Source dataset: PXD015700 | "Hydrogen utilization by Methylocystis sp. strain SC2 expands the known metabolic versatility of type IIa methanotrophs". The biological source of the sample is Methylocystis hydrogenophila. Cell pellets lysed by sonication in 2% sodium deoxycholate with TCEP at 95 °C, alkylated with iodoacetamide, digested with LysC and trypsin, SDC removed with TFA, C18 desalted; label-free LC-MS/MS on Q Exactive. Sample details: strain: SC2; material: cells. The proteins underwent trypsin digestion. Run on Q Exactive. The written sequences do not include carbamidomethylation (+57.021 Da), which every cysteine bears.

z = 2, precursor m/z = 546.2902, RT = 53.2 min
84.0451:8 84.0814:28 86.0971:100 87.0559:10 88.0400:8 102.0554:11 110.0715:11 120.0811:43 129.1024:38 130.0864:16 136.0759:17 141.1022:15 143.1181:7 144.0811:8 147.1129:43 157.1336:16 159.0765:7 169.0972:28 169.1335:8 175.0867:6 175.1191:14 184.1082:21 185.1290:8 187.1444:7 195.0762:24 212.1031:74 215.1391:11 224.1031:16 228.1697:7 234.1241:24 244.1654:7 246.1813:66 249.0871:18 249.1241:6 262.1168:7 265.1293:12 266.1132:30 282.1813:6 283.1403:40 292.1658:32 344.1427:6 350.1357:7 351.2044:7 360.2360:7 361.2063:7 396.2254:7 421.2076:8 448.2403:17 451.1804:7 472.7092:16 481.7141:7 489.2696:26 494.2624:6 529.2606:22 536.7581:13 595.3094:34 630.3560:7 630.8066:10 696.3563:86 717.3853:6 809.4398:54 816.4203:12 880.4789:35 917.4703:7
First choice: NPAITFSDVK [very high]
Precursor mass error: -0.0 ppm
Bond coverage: 9 of 9
Fragment ions: immonium L/I at 86.0971; y6 at 696.3563; b2 at 212.1031; y2 at 246.1813; y7 at 809.4398; immonium F at 120.0811; y1 at 147.1129; b3 at 283.1403; y1-H2O at 129.1024; y8 at 880.4789; y5 at 595.3094; b3-NH3 at 266.1132; internal PA at 169.0972; immonium K-NH3 at 84.0814; y9^2+ at 489.2696; b2-NH3 at 195.0762; a2 at 184.1082; y4 at 448.2403; y1-NH3 at 130.0864; internal AI-CO at 157.1336; internal PA-CO at 141.1022; b3-H2O at 265.1293; internal IT at 215.1391; a1 at 87.0559; internal AI at 185.1290; immonium D at 88.0400; internal TFSD at 451.1804; internal IT-CO at 187.1444; y3 at 361.2063; b4 at 396.2254; y2-H2O at 228.1697; internal FSD at 350.1357; internal PAI at 282.1813; internal TF at 249.1241